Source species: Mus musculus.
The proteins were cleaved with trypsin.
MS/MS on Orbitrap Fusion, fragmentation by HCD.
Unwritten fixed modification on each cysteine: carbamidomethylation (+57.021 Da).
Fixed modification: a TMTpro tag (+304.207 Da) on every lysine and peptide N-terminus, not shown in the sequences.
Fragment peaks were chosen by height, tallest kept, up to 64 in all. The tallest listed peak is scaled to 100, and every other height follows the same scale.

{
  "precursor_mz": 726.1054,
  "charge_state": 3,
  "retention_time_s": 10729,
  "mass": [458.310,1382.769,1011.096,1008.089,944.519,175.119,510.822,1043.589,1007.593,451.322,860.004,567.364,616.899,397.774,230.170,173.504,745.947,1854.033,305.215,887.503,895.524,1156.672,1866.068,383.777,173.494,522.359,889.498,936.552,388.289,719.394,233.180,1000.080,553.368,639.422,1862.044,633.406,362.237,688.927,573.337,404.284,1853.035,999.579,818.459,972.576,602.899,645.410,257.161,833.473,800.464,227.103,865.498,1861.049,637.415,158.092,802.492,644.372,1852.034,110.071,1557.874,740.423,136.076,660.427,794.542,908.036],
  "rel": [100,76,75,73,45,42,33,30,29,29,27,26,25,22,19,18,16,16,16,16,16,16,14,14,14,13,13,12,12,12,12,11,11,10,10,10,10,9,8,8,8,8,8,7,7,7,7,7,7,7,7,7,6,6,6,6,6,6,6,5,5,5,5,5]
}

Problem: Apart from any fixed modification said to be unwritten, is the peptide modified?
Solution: Modifications to report: none.

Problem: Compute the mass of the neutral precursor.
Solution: In daltons, 2175.294, from (m/z − 1.00728) × 3.

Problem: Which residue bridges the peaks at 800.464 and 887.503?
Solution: The separation is 87.039, consistent with serine (S) at residue mass 87.032.

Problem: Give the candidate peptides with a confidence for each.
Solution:
1. GKPEIVGSNLDALVR 99%

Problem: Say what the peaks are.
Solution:
y1-NH3 158.09
y1 175.12
internal-PE 227.10
y2-NH3 257.16
cleaved tag 305.22
b1 362.24
b2++ 397.77
y4 458.31
b4++ 510.82
b5++ 567.36
y5 573.34
b6++ 616.90
b7++ 645.41
b8++ 688.93
b9++ 745.95
b2 794.54
y7 800.46
b10++ 802.49
b11++ 860.00
y8 887.50
b12++ 895.52
y14++ 908.04
y9 944.52
y10 1043.59
y11 1156.67
y13 1382.77